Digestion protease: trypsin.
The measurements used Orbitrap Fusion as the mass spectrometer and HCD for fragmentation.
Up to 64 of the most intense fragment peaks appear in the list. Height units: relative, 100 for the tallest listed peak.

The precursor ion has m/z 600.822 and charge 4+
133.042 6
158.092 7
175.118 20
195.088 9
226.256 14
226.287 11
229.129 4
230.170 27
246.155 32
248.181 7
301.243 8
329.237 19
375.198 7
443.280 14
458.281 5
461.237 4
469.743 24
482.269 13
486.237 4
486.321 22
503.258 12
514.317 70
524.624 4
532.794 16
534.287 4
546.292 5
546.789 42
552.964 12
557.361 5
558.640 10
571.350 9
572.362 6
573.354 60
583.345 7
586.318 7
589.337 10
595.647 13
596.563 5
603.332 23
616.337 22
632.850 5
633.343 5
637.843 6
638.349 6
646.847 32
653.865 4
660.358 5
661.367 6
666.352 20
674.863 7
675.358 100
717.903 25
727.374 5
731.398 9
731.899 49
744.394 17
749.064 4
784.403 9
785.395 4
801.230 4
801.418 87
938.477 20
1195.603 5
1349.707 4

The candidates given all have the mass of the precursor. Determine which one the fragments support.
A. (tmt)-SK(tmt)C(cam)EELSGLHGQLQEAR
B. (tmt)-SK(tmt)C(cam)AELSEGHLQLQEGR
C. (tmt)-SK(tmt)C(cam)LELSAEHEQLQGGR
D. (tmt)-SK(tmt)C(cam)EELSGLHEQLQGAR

Choice A, (tmt)-SK(tmt)C(cam)EELSGLHGQLQEAR.

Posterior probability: 0.99
Peak annotations:
- 175.118: y1
- 246.155: y2
- 375.198: y3
- 503.258: y4
- 616.337: y5
- 744.394: y6
- 801.418: y7
- 938.477: y8
- 469.743: y8(2+)
- 1195.603: y11
- 482.269: b4(2+)
- 546.789: b5(2+)
- 603.332: b6(2+)
- 646.847: b7(2+)
- 1349.707: b8
- 675.358: b8(2+)
- 731.899: b9(2+)
- 552.964: b11(3+)
- 595.647: b12(3+)
- 633.343: b13(3+)
- 158.092: y1-NH3
- 229.129: y2-NH3
- 727.374: y6-NH3
- 637.843: b7-H2O(2+)
- 666.352: b8-H2O(2+)
- 596.563: p-NH3(4+)
- 195.088: internal HG
- 133.042: imm. C(cam)
- 230.170: intact tag
- 638.349: b7-H2O(2+) 13C